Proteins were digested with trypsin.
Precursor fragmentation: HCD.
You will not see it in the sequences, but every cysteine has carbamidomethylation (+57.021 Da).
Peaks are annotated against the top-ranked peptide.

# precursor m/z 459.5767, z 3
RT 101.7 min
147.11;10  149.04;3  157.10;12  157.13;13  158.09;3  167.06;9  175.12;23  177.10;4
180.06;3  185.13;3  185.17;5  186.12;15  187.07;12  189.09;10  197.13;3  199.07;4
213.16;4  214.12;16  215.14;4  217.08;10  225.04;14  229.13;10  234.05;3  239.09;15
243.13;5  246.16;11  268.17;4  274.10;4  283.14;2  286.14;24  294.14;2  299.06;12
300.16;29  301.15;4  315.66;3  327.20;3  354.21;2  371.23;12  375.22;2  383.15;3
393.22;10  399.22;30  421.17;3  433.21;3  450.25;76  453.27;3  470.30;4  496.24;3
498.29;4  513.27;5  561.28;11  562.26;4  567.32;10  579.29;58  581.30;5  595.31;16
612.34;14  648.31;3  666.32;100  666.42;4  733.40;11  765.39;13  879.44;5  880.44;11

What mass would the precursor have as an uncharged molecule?
Neutral mass = 3 × (m/z − 1.00728) = 1375.708 Da.

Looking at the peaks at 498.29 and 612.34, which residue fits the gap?
The peaks are 114.05 apart, matching asparagine (N) with residue mass 114.04.

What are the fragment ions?
175.12,y1+ +R
246.16,y2+ +A
393.22,y3+ +F
450.25,y4+ +G
579.29,y5+ +E
666.32,y6+ +S
765.39,y7+ +V
157.10,b2+ +VG
286.14,b3+ +E
399.22,b4+ +L
498.29,b5+ +V
612.34,b6+ +N
158.09,y1-NH3+
229.13,y2-NH3+
433.21,y4-NH3+
561.28,y5-H2O+
562.26,y5-NH3+
648.31,y6-H2O+
595.31,b6-NH3+
371.23,a4+
185.17,internal LV-CO
186.12,internal VN-CO
187.07,internal GE
189.09,internal SE-CO
199.07,internal SE-H2O
213.16,internal LV
214.12,internal VN
215.14,internal EL-CO
217.08,internal SE
243.13,internal EL
274.10,internal SEG
300.16,internal GEL
327.20,internal LVN
421.17,internal SEGF

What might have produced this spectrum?
VGELVNVSEGFAR
Confidence: 99%

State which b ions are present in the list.
b2, b3, b4, b5 and b6.

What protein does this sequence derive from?
Large ribosomal subunit protein bL9 (rplI, Q6MRP1, Bdellovibrio bacteriovorus), residues 15 to 27.

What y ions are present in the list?
y1, y2, y3, y4, y5, y6 and y7.